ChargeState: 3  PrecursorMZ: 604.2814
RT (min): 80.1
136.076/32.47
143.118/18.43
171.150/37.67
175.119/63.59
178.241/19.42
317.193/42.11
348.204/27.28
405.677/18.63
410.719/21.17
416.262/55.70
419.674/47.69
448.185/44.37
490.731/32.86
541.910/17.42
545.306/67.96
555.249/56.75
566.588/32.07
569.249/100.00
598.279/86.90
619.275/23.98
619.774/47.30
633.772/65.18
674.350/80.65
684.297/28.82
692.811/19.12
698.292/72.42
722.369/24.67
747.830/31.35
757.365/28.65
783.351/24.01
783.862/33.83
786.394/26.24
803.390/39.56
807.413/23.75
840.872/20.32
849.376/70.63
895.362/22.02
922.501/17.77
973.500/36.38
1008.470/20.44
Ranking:
* LGQQFPEGLEEEVAAR with a calcium ion in place of two protons (+37.947 Da); the site is not settled [0.90]
Observed mass: 1809.822 Da
Ion assignments: 143.118: a2+, 175.119: y1+, 317.193: y3+, 416.262: y4+, 545.306: y5+, 566.588: y15+++, 598.279: precursor-H2O+++, 619.275: y11++, 674.350: y6+, 684.297: y12-NH3++, 692.811: y12++, 747.830: y13-H2O++, 803.390: y7+, 840.872: y15-NH3++, 849.376: y15++, 895.362: b8+, 973.500: y9+

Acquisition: Taxon: Moorella thermoacetica ATCC 39073. Sample details: strain: ATCC 39073. Enzyme used for proteolysis: trypsin. Fragmentation: HCD; instrument: Orbitrap Fusion Lumos.